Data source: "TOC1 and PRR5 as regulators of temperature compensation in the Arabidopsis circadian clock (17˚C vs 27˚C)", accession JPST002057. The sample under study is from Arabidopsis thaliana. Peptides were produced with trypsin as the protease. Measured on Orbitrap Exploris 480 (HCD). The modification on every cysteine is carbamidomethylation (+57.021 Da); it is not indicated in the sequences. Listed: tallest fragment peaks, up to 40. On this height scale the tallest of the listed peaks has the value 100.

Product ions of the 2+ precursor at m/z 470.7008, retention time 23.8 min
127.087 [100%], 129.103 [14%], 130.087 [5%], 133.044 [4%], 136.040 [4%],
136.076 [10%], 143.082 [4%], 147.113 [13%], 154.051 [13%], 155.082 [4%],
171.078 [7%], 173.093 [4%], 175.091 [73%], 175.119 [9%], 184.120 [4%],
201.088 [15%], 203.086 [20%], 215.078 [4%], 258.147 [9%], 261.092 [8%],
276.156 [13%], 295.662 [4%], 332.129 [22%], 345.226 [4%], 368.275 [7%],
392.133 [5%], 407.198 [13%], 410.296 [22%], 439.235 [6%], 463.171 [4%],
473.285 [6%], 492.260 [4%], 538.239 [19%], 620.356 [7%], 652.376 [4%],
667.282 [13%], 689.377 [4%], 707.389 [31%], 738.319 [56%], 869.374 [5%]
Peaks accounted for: 175.091 a2, 738.319 y6, 332.129 int(MAE), 203.086 b2, 538.239 y4, 201.088 int(AE), 129.103 y1-H2O, 407.198 y3, 147.113 y1, 276.156 y2, 667.282 y5, 258.147 y2-H2O, 261.092 int(EM), 130.087 y1-NH3, 392.133 int(EMM), 463.171 int(MAEM), 173.093 int(AE-CO)
ID: AMAEMMEK
Conf.: confident
Chemical formula: C37H65N9O13S3 | Monoisotopic mass: 939.3864 Da | Error: +0.7 ppm | Matched intensity: 54% | Cleavages seen: 6 of 7 | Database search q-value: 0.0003 | Measured neutral mass: 939.387 Da | Residues whose order the peaks leave open: A1-M2